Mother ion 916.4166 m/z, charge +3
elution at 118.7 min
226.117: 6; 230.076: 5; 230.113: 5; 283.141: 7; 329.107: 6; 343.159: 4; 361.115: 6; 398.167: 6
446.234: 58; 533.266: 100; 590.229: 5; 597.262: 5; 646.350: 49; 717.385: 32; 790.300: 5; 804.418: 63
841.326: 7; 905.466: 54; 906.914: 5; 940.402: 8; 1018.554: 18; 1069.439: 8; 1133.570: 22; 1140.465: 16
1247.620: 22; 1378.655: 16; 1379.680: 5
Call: ADQGPQDEVEATQMNDLTSAISPSSR, 0.99
Calculated mass: 2746.2352 Da
Precursor mass error: -2.6 ppm
Intensity explained: 95%
Cleavages seen: 15 of 25
Protein match: General amino acid permease AGP1 (AGP1, P25376)
Protein positions: 66-91
Precursor neutral mass: 2746.228 Da
Annotation:
* 226.117 = internal PQ
* 230.076 = internal ND
* 230.113 = internal TQ
* 283.141 = internal QGP
* 343.159 = internal NDL
* 361.115 = internal MND
* 398.167 = internal DQGP
* 446.234 = y4
* 533.266 = y5
* 597.262 = b6
* 646.350 = y6
* 717.385 = y7
* 804.418 = y8
* 841.326 = b8
* 905.466 = y9
* 940.402 = b9
* 1018.554 = y10
* 1069.439 = b10
* 1133.570 = y11
* 1140.465 = b11
* 1247.620 = y12
* 1378.655 = y13

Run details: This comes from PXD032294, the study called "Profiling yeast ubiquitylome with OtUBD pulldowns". Material from Saccharomyces cerevisiae was analysed. Digest: trypsin. The mass spectrometer was Q Exactive.